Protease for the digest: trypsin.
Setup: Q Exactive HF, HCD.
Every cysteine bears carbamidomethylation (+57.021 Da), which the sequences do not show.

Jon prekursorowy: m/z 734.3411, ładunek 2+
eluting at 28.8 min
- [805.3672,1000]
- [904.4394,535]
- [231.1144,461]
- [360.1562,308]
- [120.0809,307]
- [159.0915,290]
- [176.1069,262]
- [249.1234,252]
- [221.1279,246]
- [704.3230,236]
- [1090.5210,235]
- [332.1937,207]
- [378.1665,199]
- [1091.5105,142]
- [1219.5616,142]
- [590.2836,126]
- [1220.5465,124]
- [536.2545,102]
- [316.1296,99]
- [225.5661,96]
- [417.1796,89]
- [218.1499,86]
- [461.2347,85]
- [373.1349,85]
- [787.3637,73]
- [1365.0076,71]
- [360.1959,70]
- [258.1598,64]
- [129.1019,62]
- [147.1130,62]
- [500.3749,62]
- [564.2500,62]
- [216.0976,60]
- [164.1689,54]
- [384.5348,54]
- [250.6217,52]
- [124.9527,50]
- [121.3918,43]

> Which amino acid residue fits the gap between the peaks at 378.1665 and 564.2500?
The two peaks differ by 186.0835; this matches tryptophan (W), residue mass 186.0793.

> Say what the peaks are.
147.1130 = y1 | 218.1499 = y2 | 332.1937 = y3 | 461.2347 = y4 | 590.2836 = y5 | 704.3230 = y6 | 805.3672 = y7 | 904.4394 = y8 | 1090.5210 = y9 | 1219.5616 = y10 | 249.1234 = b2 | 378.1665 = b3 | 564.2500 = b4 | 129.1019 = y1-18 | 787.3637 = y7-18 | 231.1144 = b2-18 | 360.1562 = b3-18 | 221.1279 = a2 | 536.2545 = a4 | 216.0976 = internal TN | 316.1296 = internal EW | 373.1349 = internal NEE | 417.1796 = internal TEW | 120.0809 = imm F | 159.0915 = imm W

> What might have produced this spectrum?
FTEWVTNEENAK, very strong, 99%

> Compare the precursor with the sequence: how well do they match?
Compared with the calculated m/z (734.3412), the error amounts to -0.1 ppm.